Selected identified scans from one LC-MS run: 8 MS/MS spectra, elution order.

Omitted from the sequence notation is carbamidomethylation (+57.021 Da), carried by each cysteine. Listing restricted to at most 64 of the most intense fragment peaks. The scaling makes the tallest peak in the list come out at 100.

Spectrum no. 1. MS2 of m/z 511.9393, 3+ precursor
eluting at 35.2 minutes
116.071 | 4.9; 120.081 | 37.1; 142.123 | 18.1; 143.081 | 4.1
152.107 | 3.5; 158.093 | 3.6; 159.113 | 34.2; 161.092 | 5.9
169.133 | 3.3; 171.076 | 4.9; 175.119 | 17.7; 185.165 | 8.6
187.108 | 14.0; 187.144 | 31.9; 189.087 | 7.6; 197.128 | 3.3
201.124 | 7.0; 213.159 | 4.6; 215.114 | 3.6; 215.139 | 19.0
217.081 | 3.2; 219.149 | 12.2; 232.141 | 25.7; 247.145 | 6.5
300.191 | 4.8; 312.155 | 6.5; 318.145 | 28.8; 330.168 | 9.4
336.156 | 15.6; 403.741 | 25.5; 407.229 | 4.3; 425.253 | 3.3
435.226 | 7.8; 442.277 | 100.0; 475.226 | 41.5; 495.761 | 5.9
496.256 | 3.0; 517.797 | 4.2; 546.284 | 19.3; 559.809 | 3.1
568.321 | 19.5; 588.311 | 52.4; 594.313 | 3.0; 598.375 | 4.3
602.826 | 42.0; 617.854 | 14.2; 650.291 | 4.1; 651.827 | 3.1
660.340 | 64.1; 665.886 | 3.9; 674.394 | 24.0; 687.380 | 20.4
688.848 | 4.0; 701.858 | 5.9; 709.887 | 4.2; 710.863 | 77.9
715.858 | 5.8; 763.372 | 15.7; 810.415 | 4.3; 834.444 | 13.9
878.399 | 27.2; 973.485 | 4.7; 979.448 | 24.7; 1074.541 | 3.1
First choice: ITDLTYNRDPLGR 0.99
Calculated monoisotopic mass: 1532.7947 Da
Marked peaks: 175.119 -> y1 | 232.141 -> y2 | 442.277 -> y4 | 495.761 -> y8++ | 546.284 -> y9++ | 602.826 -> y10++ | 660.340 -> y11++ | 710.863 -> y12++ | 215.139 -> b2 | 330.168 -> b3 | 158.093 -> y1-NH3 | 215.114 -> y2-NH3 | 425.253 -> y4-NH3 | 810.415 -> y7-NH3 | 973.485 -> y8-NH3 | 594.313 -> y10-NH3++ | 701.858 -> y12-H2O++ | 197.128 -> b2-H2O | 312.155 -> b3-H2O | 187.144 -> a2 | 189.087 -> int. TD-CO | 217.081 -> int. TD

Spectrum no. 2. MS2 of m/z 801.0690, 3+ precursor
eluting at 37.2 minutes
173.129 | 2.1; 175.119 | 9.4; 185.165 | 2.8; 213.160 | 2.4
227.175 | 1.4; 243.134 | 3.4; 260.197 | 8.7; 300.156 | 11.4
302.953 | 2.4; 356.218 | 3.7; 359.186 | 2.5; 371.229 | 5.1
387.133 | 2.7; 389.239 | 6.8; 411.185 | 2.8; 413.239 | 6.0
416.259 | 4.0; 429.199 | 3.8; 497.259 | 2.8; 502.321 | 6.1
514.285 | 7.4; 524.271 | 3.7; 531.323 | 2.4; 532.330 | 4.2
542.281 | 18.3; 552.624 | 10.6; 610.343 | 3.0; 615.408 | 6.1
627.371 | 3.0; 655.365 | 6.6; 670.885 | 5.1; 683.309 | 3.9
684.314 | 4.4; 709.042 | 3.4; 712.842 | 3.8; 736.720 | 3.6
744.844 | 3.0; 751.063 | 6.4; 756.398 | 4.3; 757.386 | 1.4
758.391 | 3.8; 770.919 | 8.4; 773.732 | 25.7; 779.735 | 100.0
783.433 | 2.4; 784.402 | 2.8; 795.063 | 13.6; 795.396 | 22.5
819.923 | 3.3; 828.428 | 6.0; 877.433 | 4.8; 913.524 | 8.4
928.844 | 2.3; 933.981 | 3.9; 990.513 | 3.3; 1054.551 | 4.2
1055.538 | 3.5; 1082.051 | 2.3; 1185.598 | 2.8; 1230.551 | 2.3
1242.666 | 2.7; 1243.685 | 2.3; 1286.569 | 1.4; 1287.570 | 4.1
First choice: EM[Oxidation]GALLDDAERRDQLGQAGLAR 0.90
Calculated monoisotopic mass: 2400.1816 Da
Marked peaks: 175.119 -> y1 | 416.259 -> y4 | 913.524 -> y9 | 670.885 -> y12++ | 770.919 -> y14++ | 828.428 -> y15++ | 709.042 -> y20+++ | 744.844 -> b13++ | 819.923 -> y15-NH3++ | 877.433 -> y16-NH3++ | 933.981 -> y17-NH3++ | 990.513 -> y18-NH3++ | 1054.551 -> y20-NH3++ | 387.133 -> b4-H2O | 779.735 -> precursor-CH4SO+++ | 795.063 -> precursor-H2O+++ | 795.396 -> precursor-NH3+++ | 413.239 -> int. ALLD

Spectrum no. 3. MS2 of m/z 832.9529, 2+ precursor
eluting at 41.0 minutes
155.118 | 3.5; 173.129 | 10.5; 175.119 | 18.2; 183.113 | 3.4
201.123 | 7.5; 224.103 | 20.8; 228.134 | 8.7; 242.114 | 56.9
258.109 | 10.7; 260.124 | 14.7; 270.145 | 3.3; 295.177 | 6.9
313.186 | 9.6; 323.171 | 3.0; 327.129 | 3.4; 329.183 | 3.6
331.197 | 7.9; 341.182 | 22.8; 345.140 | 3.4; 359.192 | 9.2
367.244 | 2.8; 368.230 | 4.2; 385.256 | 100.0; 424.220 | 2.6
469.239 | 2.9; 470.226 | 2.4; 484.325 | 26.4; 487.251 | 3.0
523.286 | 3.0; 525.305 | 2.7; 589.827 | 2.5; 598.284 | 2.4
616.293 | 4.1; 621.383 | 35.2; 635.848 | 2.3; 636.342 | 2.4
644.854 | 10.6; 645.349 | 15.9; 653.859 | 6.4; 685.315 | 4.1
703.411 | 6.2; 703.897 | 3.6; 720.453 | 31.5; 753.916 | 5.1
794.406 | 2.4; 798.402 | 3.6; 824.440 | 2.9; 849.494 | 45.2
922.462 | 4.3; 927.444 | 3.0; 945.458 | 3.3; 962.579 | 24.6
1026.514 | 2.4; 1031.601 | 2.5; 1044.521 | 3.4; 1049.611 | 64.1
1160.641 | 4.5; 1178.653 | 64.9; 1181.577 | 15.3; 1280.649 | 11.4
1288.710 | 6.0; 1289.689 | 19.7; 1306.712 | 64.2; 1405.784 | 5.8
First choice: ASTVQESIEVHVPIR 0.99
Calculated monoisotopic mass: 1663.8893 Da
Marked peaks: 175.119 -> y1 | 385.256 -> y3 | 484.325 -> y4 | 621.383 -> y5 | 720.453 -> y6 | 849.494 -> y7 | 962.579 -> y8 | 1049.611 -> y9 | 525.305 -> y9++ | 1178.653 -> y10 | 589.827 -> y10++ | 1306.712 -> y11 | 653.859 -> y11++ | 1405.784 -> y12 | 753.916 -> y13++ | 260.124 -> b3 | 359.192 -> b4 | 487.251 -> b5 | 616.293 -> b6 | 945.458 -> b9 | 1044.521 -> b10 | 1181.577 -> b11 | 1280.649 -> b12 | 367.244 -> y3-H2O | 368.230 -> y3-NH3 | 1031.601 -> y9-H2O | 1160.641 -> y10-H2O | 1288.710 -> y11-H2O | 1289.689 -> y11-NH3 | 644.854 -> y11-H2O++ | 645.349 -> y11-NH3++ | 242.114 -> b3-H2O | 341.182 -> b4-H2O | 469.239 -> b5-H2O | 470.226 -> b5-NH3 | 598.284 -> b6-H2O | 685.315 -> b7-H2O | 798.402 -> b8-H2O | 927.444 -> b9-H2O | 1026.514 -> b10-H2O | 331.197 -> a4 | 824.440 -> precursor-NH3++ | 173.129 -> int. TV-CO | 183.113 -> int. TV-H2O | 201.123 -> int. TV | 228.134 -> int. VQ | 258.109 -> int. QE | 327.129 -> int. QES-H2O | 329.183 -> int. TVQ | 345.140 -> int. QES

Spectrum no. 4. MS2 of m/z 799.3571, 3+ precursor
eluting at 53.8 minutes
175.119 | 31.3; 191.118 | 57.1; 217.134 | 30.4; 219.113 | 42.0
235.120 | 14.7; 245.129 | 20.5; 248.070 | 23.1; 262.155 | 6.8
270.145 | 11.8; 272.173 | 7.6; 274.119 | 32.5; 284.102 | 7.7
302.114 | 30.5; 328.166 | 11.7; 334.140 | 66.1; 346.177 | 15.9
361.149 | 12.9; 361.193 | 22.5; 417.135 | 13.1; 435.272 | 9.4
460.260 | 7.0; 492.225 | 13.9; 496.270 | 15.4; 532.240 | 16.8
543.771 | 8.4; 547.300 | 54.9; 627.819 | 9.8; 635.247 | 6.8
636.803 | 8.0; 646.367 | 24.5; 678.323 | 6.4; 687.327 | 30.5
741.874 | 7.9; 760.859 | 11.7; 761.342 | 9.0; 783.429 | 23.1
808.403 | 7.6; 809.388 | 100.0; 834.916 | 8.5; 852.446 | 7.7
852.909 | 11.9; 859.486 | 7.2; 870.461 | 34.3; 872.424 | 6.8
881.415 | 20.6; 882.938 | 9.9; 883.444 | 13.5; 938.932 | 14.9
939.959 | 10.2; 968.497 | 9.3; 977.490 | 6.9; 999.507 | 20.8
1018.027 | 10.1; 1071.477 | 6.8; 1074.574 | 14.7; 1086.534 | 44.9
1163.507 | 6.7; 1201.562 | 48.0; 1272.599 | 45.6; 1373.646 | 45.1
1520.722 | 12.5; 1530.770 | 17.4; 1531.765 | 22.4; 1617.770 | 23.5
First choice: FADWDGSPFTADSESHVSVWR 0.99
Calculated monoisotopic mass: 2395.0505 Da
Marked peaks: 175.119 -> y1 | 547.300 -> y4 | 646.367 -> y5 | 783.429 -> y6 | 870.461 -> y7 | 999.507 -> y8 | 1086.534 -> y9 | 543.771 -> y9++ | 1201.562 -> y10 | 1272.599 -> y11 | 636.803 -> y11++ | 1373.646 -> y12 | 687.327 -> y12++ | 1520.722 -> y13 | 760.859 -> y13++ | 1617.770 -> y14 | 809.388 -> y14++ | 852.909 -> y15++ | 881.415 -> y16++ | 938.932 -> y17++ | 219.113 -> b2 | 334.140 -> b3 | 635.247 -> b5 | 852.446 -> y7-H2O | 678.323 -> y12-H2O++ | 191.118 -> a2 | 217.134 -> int. PF-CO | 245.129 -> int. PF | 274.119 -> int. DW-CO | 302.114 -> int. DW | 328.166 -> int. PFT-H2O | 346.177 -> int. PFT | 532.240 -> int. PFTAD

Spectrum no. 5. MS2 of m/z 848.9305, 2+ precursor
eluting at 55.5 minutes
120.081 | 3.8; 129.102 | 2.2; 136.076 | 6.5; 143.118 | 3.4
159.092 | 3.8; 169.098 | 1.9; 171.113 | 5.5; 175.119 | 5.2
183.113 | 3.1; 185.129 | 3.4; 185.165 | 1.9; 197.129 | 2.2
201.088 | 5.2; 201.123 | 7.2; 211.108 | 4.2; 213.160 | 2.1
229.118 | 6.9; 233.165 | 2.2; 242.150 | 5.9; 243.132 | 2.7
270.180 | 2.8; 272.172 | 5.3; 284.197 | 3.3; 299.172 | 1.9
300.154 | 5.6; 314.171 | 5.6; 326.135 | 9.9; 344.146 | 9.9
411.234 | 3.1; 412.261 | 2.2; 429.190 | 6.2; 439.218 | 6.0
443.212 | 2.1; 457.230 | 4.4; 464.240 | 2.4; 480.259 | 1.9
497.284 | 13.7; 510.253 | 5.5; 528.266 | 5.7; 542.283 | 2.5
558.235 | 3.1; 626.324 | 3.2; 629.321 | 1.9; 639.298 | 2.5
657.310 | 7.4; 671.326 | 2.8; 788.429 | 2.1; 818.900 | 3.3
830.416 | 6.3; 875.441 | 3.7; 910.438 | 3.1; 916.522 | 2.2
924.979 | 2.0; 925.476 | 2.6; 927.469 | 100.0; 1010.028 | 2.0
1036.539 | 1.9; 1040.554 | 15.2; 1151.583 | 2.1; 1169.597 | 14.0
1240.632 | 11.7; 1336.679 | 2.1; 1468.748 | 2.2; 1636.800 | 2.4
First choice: EVDLAELPGFEPAGPR 0.99
Calculated monoisotopic mass: 1695.8468 Da
Marked peaks: 175.119 -> y1 | 272.172 -> y2 | 497.284 -> y5 | 626.324 -> y6 | 830.416 -> y8 | 927.469 -> y9 | 464.240 -> y9++ | 1040.554 -> y10 | 1169.597 -> y11 | 1240.632 -> y12 | 1468.748 -> y14 | 229.118 -> b2 | 344.146 -> b3 | 457.230 -> b4 | 528.266 -> b5 | 657.310 -> b6 | 480.259 -> y5-NH3 | 910.438 -> y9-NH3 | 1151.583 -> y11-H2O | 1336.679 -> y13-NH3 | 211.108 -> b2-H2O | 326.135 -> b3-H2O | 439.218 -> b4-H2O | 510.253 -> b5-H2O | 639.298 -> b6-H2O | 201.123 -> a2 | 169.098 -> int. PA | 185.129 -> int. LA | 201.088 -> int. AE | 243.132 -> int. EL | 300.154 -> int. DLA | 314.171 -> int. LAE | 120.081 -> imm F

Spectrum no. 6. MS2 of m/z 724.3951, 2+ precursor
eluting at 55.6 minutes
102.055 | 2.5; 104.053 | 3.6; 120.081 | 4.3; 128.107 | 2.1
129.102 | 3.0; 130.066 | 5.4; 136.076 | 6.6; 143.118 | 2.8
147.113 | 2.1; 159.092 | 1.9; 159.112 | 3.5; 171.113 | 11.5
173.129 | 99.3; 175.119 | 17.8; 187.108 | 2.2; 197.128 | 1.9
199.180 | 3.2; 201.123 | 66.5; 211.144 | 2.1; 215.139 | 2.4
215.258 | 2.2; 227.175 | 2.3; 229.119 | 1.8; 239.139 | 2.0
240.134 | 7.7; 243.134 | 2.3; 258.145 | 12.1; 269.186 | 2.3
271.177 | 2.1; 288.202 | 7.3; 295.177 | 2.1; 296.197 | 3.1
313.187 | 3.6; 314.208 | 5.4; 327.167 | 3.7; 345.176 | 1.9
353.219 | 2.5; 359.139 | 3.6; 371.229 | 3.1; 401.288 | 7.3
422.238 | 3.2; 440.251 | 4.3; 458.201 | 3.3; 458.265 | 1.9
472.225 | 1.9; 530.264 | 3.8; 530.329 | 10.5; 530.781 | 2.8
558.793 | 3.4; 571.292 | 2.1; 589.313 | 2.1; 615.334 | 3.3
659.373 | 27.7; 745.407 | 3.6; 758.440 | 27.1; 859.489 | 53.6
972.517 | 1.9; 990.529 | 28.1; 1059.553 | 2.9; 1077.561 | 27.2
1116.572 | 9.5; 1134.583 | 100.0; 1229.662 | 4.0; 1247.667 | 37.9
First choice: SIIGSMTVEEIIR 0.99
Calculated monoisotopic mass: 1446.7752 Da
Marked peaks: 175.119 -> y1 | 288.202 -> y2 | 401.288 -> y3 | 530.329 -> y4 | 659.373 -> y5 | 758.440 -> y6 | 859.489 -> y7 | 990.529 -> y8 | 1077.561 -> y9 | 1134.583 -> y10 | 1247.667 -> y11 | 201.123 -> b2 | 314.208 -> b3 | 371.229 -> b4 | 458.265 -> b5 | 271.177 -> y2-NH3 | 972.517 -> y8-H2O | 1059.553 -> y9-H2O | 1116.572 -> y10-H2O | 558.793 -> y10-H2O++ | 1229.662 -> y11-H2O | 615.334 -> y11-H2O++ | 296.197 -> b3-H2O | 353.219 -> b4-H2O | 440.251 -> b5-H2O | 571.292 -> b6-H2O | 173.129 -> a2 | 143.118 -> int. IG-CO | 171.113 -> int. IG | 199.180 -> int. II-CO | 215.139 -> int. EI-CO | 227.175 -> int. II | 229.119 -> int. VE | 240.134 -> int. IGS-H2O | 243.134 -> int. EI | 258.145 -> int. IGS | 102.055 -> imm E | 104.053 -> imm M

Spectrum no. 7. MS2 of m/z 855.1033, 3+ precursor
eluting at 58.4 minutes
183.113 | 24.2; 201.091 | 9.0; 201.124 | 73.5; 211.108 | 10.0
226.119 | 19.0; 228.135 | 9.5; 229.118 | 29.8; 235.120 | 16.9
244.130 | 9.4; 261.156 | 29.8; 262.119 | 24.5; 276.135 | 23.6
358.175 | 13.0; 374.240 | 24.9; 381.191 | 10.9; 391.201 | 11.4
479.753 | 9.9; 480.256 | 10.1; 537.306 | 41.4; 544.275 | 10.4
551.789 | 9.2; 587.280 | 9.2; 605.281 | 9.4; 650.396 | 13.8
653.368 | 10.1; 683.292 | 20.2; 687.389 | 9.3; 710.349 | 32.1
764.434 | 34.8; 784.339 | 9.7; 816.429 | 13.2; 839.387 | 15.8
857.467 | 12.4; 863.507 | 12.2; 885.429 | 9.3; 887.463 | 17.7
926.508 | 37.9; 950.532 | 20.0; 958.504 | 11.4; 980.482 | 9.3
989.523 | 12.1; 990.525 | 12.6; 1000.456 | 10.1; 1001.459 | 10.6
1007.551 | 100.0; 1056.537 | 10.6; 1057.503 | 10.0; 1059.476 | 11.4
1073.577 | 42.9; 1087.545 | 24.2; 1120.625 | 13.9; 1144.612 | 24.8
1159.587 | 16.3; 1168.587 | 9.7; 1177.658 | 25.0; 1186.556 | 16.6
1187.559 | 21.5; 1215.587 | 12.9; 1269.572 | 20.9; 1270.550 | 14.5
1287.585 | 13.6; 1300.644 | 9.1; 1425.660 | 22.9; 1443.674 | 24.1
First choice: TPQLAAAYAAEFNAAFAPAEVVGQR 0.90
Calculated monoisotopic mass: 2562.2867 Da
Marked peaks: 687.389 -> y6 | 926.508 -> y9 | 1073.577 -> y10 | 1144.612 -> y11 | 653.368 -> b7 | 816.429 -> b8 | 887.463 -> b9 | 958.504 -> b10 | 1087.545 -> b11 | 1056.537 -> y10-NH3
Further peaks fit a co-eluting peptide: EVFQTPHWFDVGIGSVNLYLNK (3+), giving 229.118 -> b2 | 261.156 -> y2 | 374.240 -> y3 | 537.306 -> y4 | 764.434 -> y6 | 950.532 -> y8 | 1007.551 -> y9 | 1177.658 -> y11 | 1287.585 -> b10 | 1443.674 -> b12

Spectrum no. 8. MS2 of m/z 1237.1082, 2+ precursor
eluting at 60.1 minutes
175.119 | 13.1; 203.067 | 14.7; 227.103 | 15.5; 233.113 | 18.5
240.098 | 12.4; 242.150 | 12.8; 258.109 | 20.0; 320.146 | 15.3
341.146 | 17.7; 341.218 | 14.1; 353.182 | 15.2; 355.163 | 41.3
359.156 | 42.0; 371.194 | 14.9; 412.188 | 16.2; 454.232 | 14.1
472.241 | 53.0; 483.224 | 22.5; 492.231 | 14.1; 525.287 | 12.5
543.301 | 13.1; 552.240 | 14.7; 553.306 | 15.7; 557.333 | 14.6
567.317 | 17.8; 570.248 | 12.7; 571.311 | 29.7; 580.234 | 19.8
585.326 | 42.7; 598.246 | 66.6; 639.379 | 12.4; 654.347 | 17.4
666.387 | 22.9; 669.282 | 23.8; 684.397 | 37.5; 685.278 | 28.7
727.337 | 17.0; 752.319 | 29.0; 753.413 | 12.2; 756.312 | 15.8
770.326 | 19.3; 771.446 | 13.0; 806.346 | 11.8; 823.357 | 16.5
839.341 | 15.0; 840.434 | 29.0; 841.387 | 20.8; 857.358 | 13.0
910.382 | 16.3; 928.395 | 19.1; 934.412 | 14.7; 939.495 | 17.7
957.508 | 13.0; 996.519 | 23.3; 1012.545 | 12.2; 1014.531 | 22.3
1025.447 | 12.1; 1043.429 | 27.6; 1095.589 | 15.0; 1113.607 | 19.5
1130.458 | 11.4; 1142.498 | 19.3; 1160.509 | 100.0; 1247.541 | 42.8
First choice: LTEQLVSWGVLSPEQGADATASDV 0.99
Calculated monoisotopic mass: 2472.2020 Da
Marked peaks: 233.113 -> y2 | 320.146 -> y3 | 492.231 -> y5 | 934.412 -> y10 | 1160.509 -> y12 | 1247.541 -> y13 | 472.241 -> b4 | 585.326 -> b5 | 684.397 -> b6 | 957.508 -> b8 | 1014.531 -> b9 | 1113.607 -> b10 | 1142.498 -> y12-H2O | 454.232 -> b4-H2O | 567.317 -> b5-H2O | 666.387 -> b6-H2O | 753.413 -> b7-H2O | 939.495 -> b8-H2O | 996.519 -> b9-H2O | 1095.589 -> b10-H2O | 557.333 -> a5 | 258.109 -> int. ADA | 341.146 -> int. TEQ-H2O | 341.218 -> int. QLV | 353.182 -> int. EQL-H2O | 355.163 -> int. PEQ | 359.156 -> int. TEQ | 371.194 -> int. EQL | 483.224 -> int. PEQGA | 598.246 -> int. PEQGAD

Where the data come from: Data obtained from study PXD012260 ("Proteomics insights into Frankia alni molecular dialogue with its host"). Organism(s): Frankia alni ACN14a. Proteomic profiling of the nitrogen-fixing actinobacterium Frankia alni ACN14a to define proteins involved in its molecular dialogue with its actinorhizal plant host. Sample conditions: strain: ACN14a. Proteins were digested with trypsin. Measurements were performed with Q Exactive as the instrument.